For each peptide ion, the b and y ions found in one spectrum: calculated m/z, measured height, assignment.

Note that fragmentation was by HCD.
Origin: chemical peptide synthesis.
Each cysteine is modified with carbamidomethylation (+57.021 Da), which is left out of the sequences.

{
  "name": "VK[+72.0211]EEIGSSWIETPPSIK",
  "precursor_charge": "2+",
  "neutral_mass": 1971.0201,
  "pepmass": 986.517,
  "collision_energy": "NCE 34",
  "mz": [147.113,260.197,300.192,347.229,429.234,444.282,541.334,558.277,642.382,671.361,884.509,1301.674,1414.758,1672.843],
  "h": [12.6,5.9,47.6,8.1,23.3,5.8,100.0,10.0,16.3,5.5,5.5,29.4,7.3,9.0],
  "label": ["y(1)","y(2)","b(2)","y(3)","b(3)","y(4)","y(5)","b(4)","y(6)","b(5)","y(8)","y(12)","y(13)","y(15)"]
}

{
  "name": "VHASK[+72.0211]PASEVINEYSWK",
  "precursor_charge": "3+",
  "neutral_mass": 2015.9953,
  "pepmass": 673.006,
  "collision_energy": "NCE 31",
  "mz": [147.113,237.135,298.164,308.172,333.192,346.690,382.208,420.224,470.232,539.780,583.287,595.320,596.322,663.322,712.330,717.865,763.410,826.373,850.442,939.457,959.471,979.484,1038.526,1078.553,1167.568,1254.600,1325.637],
  "h": [48.1,12.0,33.8,24.2,16.7,45.0,15.1,21.5,21.1,6.6,16.8,77.0,40.6,11.4,5.7,17.7,37.2,99.0,3.1,100.0,19.4,64.8,16.4,35.6,27.1,8.2,4.2],
  "label": ["y(1)","b(2)","b(5)++","b(3)","y(2)","b(6)++","b(7)++","y(3)","y(7)++","b(10)++","y(4)","b(5)","b(11)++","y(11)++","y(5)","b(13)++","b(7)","y(6)","b(8)","y(7)","y(16)++","b(9)","y(8)","b(10)","y(9)","y(10)","y(11)"]
}

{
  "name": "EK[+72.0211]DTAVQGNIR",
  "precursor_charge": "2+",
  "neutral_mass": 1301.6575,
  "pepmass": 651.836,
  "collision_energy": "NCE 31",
  "mz": [175.119,288.203,330.166,402.246,429.743,445.193,459.267,508.238,587.315,587.326,617.278,686.394,757.432,858.479,901.426,973.506,1173.622],
  "h": [24.2,1.9,19.8,3.2,1.4,12.0,53.9,9.9,100.0,100.0,9.8,56.5,51.0,60.5,0.4,91.2,0.6],
  "label": ["y(1)","y(2)","b(2)","y(3)","y(8)++","b(3)","y(4)","b(9)++","y(10)++","y(5)","b(5)","y(6)","y(7)","y(8)","b(8)","y(9)","y(10)"]
}

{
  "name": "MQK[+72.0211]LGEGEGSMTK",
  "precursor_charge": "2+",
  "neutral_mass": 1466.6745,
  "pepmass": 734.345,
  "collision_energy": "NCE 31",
  "mz": [147.113,248.160,260.106,379.201,460.222,466.233,473.221,523.254,545.248,573.307,604.795,630.328,652.297,668.824,709.319,838.361,895.383,1008.467,1208.583],
  "h": [22.7,14.2,49.7,12.9,99.8,5.5,1.6,34.6,0.6,9.0,6.1,8.4,3.6,4.9,36.5,15.4,100.0,87.6,43.8],
  "label": ["y(1)","y(2)","b(2)","y(3)","b(3)","y(4)","b(8)++","y(5)","b(10)++","b(4)","y(11)++","b(5)","y(6)","y(12)++","y(7)","y(8)","y(9)","y(10)","y(11)"]
}

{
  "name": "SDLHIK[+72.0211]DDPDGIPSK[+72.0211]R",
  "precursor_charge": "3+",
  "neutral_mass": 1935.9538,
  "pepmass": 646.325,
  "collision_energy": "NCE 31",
  "mz": [175.119,203.066,280.164,316.150,365.216,375.235,383.708,453.209,462.267,471.256,547.262,559.320,672.404,686.341,689.828,729.425,738.354,766.409,844.452,881.436,925.468,941.505,996.463,1056.532,1208.543,1265.564,1378.649],
  "h": [36.6,1.6,40.0,10.3,0.5,13.7,1.3,10.2,16.3,10.6,2.2,100.0,2.4,0.8,0.5,8.7,0.2,6.8,7.7,12.0,5.1,0.8,19.7,0.3,0.3,16.5,2.5],
  "label": ["y(1)","b(2)","y(4)++","b(3)","y(6)++","y(2)","b(6)++","b(4)","y(3)","y(8)++","b(9)++","y(4)","y(5)","y(11)++","b(12)++","y(6)","b(13)++","b(6)","y(7)","b(7)","y(15)++","y(8)","b(8)","y(9)","b(10)","b(11)","b(12)"]
}

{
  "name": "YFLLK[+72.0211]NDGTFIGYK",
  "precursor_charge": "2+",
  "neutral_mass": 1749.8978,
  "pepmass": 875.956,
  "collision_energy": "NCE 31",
  "mz": [147.113,310.176,311.139,367.198,424.223,480.282,537.307,607.806,627.350,737.423,785.419,900.446,1014.489,1124.562,1214.605,1271.631,1327.689,1440.773,1587.842],
  "h": [25.2,10.0,100.0,18.7,51.9,13.6,4.6,8.0,3.5,2.0,12.5,6.7,21.0,0.8,30.6,1.4,11.3,6.1,1.4],
  "label": ["y(1)","y(2)","b(2)","y(3)","b(3)","y(4)","b(4)","y(10)++","y(5)","b(5)","y(7)","y(8)","y(9)","b(9)","y(10)","b(10)","y(11)","y(12)","y(13)"]
}

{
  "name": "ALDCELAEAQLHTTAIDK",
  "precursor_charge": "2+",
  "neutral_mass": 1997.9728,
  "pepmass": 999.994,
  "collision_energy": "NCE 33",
  "mz": [147.113,185.128,262.140,300.155,375.224,446.261,460.186,547.309,589.229,648.356,702.313,773.350,785.415,898.499,973.430,1026.558,1097.595,1226.638,1297.675,1410.759,1539.801],
  "h": [26.7,44.0,47.1,50.0,26.7,23.1,21.0,27.8,61.1,47.0,18.2,14.8,54.2,33.1,9.7,31.0,68.9,70.6,100.0,47.1,17.5],
  "label": ["y(1)","b(2)","y(2)","b(3)","y(3)","y(4)","b(4)","y(5)","b(5)","y(6)","b(6)","b(7)","y(7)","y(8)","b(9)","y(9)","y(10)","y(11)","y(12)","y(13)","y(14)"]
}

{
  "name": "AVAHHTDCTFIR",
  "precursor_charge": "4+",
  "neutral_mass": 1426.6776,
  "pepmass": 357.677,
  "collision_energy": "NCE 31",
  "mz": [144.605,171.113,175.119,218.139,242.150,244.786,258.638,288.203,309.161,348.679,366.675,379.209,419.865,435.271,446.690,497.214,516.268,525.245,536.319,570.748,593.775,617.315,696.350,732.342,811.377,892.373],
  "h": [0.3,19.8,40.6,0.6,1.8,1.5,0.2,100.0,3.1,3.0,20.4,2.0,1.6,37.8,12.1,12.3,2.2,0.7,2.1,2.2,0.3,2.7,0.7,6.4,0.1,1.4],
  "label": ["y(2)++","b(2)","y(1)","y(3)++","b(3)","b(7)+++","b(5)++","y(2)","b(6)++","y(5)++","b(7)++","b(4)","y(10)+++","y(3)","b(8)++","b(9)++","b(5)","y(8)++","y(4)","b(10)++","y(9)++","b(6)","y(5)","b(7)","y(6)","b(8)"]
}

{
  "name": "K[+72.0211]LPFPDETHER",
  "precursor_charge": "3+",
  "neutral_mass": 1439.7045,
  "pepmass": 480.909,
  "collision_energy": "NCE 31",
  "mz": [175.119,221.114,271.638,304.162,314.207,336.159,385.708,393.672,411.260,441.220,442.199,515.733,542.268,558.329,564.259,671.311,786.338,883.390,1030.459],
  "h": [15.0,5.5,2.3,4.3,11.4,3.5,1.3,2.5,1.4,10.8,62.8,15.8,13.0,0.9,9.3,12.3,16.1,100.0,3.4],
  "label": ["y(1)","y(3)++","y(4)++","y(2)","b(2)","y(5)++","b(6)++","y(6)++","b(3)","y(3)","y(7)++","y(8)++","y(4)","b(4)","y(9)++","y(5)","y(6)","y(7)","y(8)"]
}

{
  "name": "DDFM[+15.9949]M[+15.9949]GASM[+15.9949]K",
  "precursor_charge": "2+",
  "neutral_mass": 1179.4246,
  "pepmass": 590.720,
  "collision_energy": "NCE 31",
  "mz": [147.113,231.061,294.148,328.641,378.130,381.180,402.158,452.217,475.693,509.239,525.165,656.274,672.200,800.259,803.310,950.378],
  "h": [70.6,67.4,26.2,4.3,83.1,99.5,58.2,23.6,40.1,100.0,27.9,86.8,2.6,1.4,38.1,14.7],
  "label": ["y(1)","b(2)","y(2)","y(6)++","b(3)","y(3)","y(7)++","y(4)","y(8)++","y(5)","b(4)","y(6)","b(5)","b(7)","y(7)","y(8)"]
}

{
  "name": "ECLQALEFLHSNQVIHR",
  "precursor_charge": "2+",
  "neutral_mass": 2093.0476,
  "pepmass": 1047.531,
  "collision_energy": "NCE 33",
  "mz": [175.119,290.081,312.178,403.165,425.262,524.330,531.223,602.260,766.432,782.423,853.464,990.523,1103.607,1250.675,1379.718,1492.802,1563.839],
  "h": [39.1,37.5,26.3,26.2,27.4,10.8,8.8,20.2,16.7,25.6,58.9,100.0,47.2,59.2,74.8,49.8,49.3],
  "label": ["y(1)","b(2)","y(2)","b(3)","y(3)","y(4)","b(4)","b(5)","y(6)","y(13)++","y(7)","y(8)","y(9)","y(10)","y(11)","y(12)","y(13)"]
}

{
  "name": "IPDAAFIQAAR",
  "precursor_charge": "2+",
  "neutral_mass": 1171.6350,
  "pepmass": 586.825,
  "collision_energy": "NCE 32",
  "mz": [175.119,211.144,246.156,317.193,326.171,397.208,445.252,468.245,481.756,530.283,558.336,615.314,705.404,776.441,847.478,856.456,962.505,1059.558],
  "h": [100.0,16.5,39.7,14.1,15.1,4.6,34.9,9.2,0.9,58.0,32.1,0.6,69.1,43.6,51.8,1.5,73.4,44.5],
  "label": ["y(1)","b(2)","y(2)","y(3)","b(3)","b(4)","y(4)","b(5)","y(9)++","y(10)++","y(5)","b(6)","y(6)","y(7)","y(8)","b(8)","y(9)","y(10)"]
}

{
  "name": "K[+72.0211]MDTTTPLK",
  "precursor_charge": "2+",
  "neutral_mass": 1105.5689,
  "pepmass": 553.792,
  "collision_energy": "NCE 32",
  "mz": [147.113,260.197,332.164,357.250,447.191,458.297,559.345,660.393,750.334,775.420,847.387,906.460],
  "h": [46.0,10.0,15.2,100.0,9.9,10.7,1.6,7.3,2.2,68.2,0.7,37.8],
  "label": ["y(1)","y(2)","b(2)","y(3)","b(3)","y(4)","y(5)","y(6)","b(6)","y(7)","b(7)","y(8)"]
}

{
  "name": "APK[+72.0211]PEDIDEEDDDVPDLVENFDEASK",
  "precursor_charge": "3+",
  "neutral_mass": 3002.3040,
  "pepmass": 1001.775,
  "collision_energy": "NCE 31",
  "mz": [147.113,169.097,234.145,305.182,369.213,434.225,466.266,534.248,595.309,598.770,682.322,696.320,710.336,731.857,789.370,810.363,820.844,823.420,938.447,939.405,968.918,1038.474,1067.489,1097.482,1151.558,1196.532,1266.585,1311.559,1363.638,1426.586,1462.706,1541.613,1577.733,1640.681],
  "h": [16.6,2.5,13.6,5.3,28.8,16.5,1.0,1.6,4.9,3.3,79.3,8.4,0.8,10.6,6.5,21.7,1.2,26.0,42.7,66.1,5.1,34.9,23.3,2.1,28.1,12.8,8.9,12.1,100.0,7.3,0.9,12.6,2.0,6.6],
  "label": ["y(1)","b(2)","y(2)","y(3)","b(3)","y(4)","b(4)","b(9)++","b(5)","b(10)++","y(12)++","y(6)","b(6)","y(13)++","y(14)++","y(7)","b(14)++","b(7)","b(8)","y(8)","y(17)++","y(9)","b(9)","b(19)++","y(10)","b(10)","y(11)","b(11)","y(12)","b(12)","y(13)","b(13)","y(14)","b(14)"]
}